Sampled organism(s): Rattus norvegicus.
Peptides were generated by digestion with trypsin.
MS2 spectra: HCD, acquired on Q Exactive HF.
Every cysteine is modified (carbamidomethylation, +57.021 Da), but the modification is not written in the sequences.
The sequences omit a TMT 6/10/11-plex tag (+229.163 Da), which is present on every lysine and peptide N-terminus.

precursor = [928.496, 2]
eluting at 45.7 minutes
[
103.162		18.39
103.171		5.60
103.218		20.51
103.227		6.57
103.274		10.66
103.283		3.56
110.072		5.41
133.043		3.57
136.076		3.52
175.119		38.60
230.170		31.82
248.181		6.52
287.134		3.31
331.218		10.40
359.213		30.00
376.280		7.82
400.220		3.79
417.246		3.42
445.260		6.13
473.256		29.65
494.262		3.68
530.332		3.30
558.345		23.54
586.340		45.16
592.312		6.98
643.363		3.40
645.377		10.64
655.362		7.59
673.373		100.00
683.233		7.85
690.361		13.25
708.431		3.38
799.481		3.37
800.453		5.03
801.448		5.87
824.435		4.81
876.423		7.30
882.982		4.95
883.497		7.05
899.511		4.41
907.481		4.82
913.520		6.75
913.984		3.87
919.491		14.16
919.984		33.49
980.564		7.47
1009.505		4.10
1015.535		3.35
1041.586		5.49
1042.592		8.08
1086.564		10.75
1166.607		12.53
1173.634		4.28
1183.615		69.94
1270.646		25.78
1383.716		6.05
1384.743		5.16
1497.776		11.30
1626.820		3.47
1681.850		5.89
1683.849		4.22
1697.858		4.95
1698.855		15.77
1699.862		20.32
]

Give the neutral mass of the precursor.
It is 1854.977 Da, since (m/z − 1.00728) × 2 gives that value.

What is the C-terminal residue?
Arginine, symbol R.

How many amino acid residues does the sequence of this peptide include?
It has 14 residues.

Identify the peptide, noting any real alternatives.
ENLSPPLGECLLER (near certain)

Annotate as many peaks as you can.
133.043 is C(cam) immonium, 175.119 is y1, 230.170 is whole tag, 287.134 is y2-NH3, 331.218 is a1, 359.213 is b1, 400.220 is y3-NH3, 417.246 is y3, 445.260 is a2, 473.256 is b2, 494.262 is int(PPLGE), 530.332 is y4, 558.345 is a3, 586.340 is b3, 592.312 is y10^2, 645.377 is a4, 655.362 is b4-H2O, 673.373 is b4, 690.361 is y5, 876.423 is y7, 919.491 is parent-H2O^2, 919.984 is parent-NH3^2, 980.564 is b7, 1086.564 is y9, 1183.615 is y10, 1270.646 is y11, 1497.776 is y13

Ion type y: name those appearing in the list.
y1, y3, y4, y5, y7, y9, y10, y11 and y13.

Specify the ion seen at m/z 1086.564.
m/z 1086.564 is due to y9, that is, the last 9 residues (PLGECLLER), charge 1+.

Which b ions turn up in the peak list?
b1, b2, b3, b4 and b7.